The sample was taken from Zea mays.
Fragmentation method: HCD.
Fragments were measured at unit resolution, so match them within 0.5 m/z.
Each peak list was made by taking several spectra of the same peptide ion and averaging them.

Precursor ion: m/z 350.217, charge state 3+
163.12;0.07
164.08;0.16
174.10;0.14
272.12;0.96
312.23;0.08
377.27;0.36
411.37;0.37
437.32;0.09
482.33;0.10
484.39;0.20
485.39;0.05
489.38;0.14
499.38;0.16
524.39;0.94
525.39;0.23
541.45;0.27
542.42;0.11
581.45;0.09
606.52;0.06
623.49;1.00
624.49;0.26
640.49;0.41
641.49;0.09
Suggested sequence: AHSIVLRPR
How sure: confident
Runners-up: nothing close
Chemical formula: C46H81N17O11 | Share of listed intensity explained: 37% | From protein: D-amino-acid oxidase (DAO, C0PBF8) | Location: 217-225 | Taxon: Zea mays
Fragment ions: {"272.12": "y2", "377.27": "y6++", "489.38": "y8++", "541.45": "y4", "542.42": "y4 iso1", "640.49": "y5", "641.49": "y5 iso1"}